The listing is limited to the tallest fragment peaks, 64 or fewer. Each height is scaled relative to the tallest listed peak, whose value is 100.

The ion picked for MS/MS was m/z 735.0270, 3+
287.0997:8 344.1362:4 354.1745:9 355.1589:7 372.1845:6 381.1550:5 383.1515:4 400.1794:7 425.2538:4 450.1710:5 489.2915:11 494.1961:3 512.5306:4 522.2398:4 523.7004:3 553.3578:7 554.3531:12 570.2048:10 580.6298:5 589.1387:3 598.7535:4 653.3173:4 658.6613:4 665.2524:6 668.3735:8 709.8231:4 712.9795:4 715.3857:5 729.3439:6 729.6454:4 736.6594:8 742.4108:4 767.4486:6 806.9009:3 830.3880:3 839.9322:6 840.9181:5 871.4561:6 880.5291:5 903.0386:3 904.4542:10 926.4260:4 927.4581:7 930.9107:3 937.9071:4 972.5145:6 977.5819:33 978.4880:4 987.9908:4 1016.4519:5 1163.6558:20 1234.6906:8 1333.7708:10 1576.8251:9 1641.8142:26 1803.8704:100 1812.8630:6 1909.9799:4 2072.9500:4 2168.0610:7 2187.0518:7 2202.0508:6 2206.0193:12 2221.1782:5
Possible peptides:
1. DNGIYC(+57.02)M(+15.99)VAGEPIVDHIRK (confidence 99%)
Modified residues: carbamidomethylation on C6 and oxidation on M7
Chemical formula: C94H151N27O30S2
Precursor error: +1.4 ppm
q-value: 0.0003
Protein: Hydrogenase-2 small chain (hybO, P69743)
Organism: Escherichia coli
Measured neutral mass: 2202.059 Da
Order taken from the database: D1-N2, Y5-M7, G10-E11, H16-K19
Fragment ions:
* 287.0997 = b3
* 355.1589 = internal AGEP
* 372.1845 = a4
* 383.1515 = b4-NH3
* 400.1794 = b4
* 489.2915 = y8²⁺
* 553.3578 = y4
* 570.2048 = internal YC(+57.02)M(+15.99)V
* 658.6613 = y17³⁺
* 668.3735 = y5
* 729.3439 = precursor-NH3³⁺
* 767.4486 = y6
* 880.5291 = y7
* 977.5819 = y8
* 978.4880 = y17-H2O²⁺
* 1163.6558 = y10
* 1234.6906 = y11
* 1333.7708 = y12
* 1576.8251 = y14-CH4SO
* 1803.8704 = y15
* 1909.9799 = y17-CH4SO

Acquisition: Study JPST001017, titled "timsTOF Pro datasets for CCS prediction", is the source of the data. The material is from Escherichia coli. Conditions of this sample: run type: fraction series; extract: tryptic digest, SCX StageTip fractionation; fraction: SCX fraction 1. Peptides were generated by digestion with trypsin. The instrument was timsTOF Pro.